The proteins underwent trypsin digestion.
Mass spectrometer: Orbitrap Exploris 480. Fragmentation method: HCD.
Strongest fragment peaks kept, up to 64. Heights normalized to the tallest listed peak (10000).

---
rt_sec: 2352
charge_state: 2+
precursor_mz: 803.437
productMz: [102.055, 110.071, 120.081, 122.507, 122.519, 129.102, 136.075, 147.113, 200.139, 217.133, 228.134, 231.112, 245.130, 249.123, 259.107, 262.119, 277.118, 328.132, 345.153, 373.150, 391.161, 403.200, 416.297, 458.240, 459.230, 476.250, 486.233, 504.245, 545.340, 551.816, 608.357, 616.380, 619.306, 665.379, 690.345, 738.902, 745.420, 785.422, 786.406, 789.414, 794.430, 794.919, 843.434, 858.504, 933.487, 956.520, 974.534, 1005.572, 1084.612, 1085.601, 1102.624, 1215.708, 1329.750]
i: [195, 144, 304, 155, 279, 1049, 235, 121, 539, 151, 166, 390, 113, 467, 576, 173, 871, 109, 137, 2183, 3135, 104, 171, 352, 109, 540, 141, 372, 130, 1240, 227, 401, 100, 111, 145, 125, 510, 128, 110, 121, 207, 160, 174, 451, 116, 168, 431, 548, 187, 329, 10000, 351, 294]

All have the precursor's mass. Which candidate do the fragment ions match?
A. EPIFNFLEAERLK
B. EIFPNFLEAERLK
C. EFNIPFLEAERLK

C.

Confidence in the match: 99%
Peak labels:
102.055  a1
120.081  imm. F
129.102  y1-H2O
147.113  y1
200.139  NI-CO internal
217.133  PF-CO internal
228.134  NI internal
245.130  PF internal
249.123  a2
259.107  b2-H2O
262.119  FN internal
277.118  b2
373.150  b3-H2O
391.161  b3
416.297  y3
476.250  a4
486.233  b4-H2O
504.245  b4
545.340  y4
551.816  y9^2+
608.357  y10^2+
616.380  y5
665.379  y11^2+
745.420  y6
794.430  precursor-H2O^2+
794.919  precursor-NH3^2+
843.434  b7-H2O
858.504  y7
1005.572  y8
1084.612  y9-H2O
1085.601  y9-NH3
1102.624  y9
1215.708  y10
1329.750  y11